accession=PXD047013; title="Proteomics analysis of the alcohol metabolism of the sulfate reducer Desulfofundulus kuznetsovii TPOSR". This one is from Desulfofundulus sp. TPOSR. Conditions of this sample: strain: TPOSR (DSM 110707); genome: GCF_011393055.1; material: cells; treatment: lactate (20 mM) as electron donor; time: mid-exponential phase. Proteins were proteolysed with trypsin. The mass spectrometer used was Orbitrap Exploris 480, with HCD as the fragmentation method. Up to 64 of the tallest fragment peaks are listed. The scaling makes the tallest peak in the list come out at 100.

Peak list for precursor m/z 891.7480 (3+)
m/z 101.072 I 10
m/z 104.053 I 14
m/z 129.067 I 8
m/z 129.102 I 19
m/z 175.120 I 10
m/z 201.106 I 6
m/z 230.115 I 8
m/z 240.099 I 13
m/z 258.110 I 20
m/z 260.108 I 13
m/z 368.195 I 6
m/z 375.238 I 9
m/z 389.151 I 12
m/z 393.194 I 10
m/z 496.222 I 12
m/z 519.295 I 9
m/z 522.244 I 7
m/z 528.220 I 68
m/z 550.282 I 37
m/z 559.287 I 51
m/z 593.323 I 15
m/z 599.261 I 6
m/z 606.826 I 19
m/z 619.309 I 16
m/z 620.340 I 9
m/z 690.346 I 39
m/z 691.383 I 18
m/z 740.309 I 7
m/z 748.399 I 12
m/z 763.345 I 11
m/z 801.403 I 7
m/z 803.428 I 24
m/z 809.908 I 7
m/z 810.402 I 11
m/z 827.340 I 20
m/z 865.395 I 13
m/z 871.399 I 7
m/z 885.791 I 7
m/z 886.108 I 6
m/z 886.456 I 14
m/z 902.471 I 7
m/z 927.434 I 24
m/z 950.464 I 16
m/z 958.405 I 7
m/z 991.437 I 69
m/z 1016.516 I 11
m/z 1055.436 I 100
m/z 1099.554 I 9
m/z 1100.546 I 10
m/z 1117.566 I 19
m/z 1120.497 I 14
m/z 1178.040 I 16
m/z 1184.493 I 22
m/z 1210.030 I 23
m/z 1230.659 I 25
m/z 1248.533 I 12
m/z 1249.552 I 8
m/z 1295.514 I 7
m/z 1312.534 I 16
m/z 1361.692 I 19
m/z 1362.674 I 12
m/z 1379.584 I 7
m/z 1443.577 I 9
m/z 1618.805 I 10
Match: KAFTATAGPGNTLMQEPMSM(+15.99)AEAM(+15.99)R
Chance of being right: 99%
Modifications: oxidation on M20 and oxidation on M24
Chemical formula: C110H181N31O38S4
Matched intensity: 70%
Backbone bonds with an ion: 16 of 24
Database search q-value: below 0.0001
Peak assignments:
y9: 1055.436
y9-64: 991.437
y9^2: 528.220
b12^2: 559.287
b12-18^2: 550.282
b13: 1230.659
y10: 1184.493
int(QE): 258.110
y7: 827.340
b12: 1117.566
b14: 1361.692
b13-18^2: 606.826
b7: 691.383
y11: 1312.534
imm M: 104.053
int(QE-18): 240.099
int(MQ): 260.108
y9-64^2: 496.222
b8: 748.399
int(MQE): 389.151
y11-64: 1248.533
b11: 1016.516
y7-64: 763.345
imm Q: 101.072
b16: 1618.805
b12-17: 1100.546
y3: 393.194
y1: 175.120
b12-18: 1099.554
b6: 620.340
y12: 1443.577
b5: 519.295
int(AG): 129.067
int(TAG): 230.115
b16^2: 809.908
y12-64: 1379.584
b10: 902.471
y6: 740.309
y4: 522.244
y11-17: 1295.514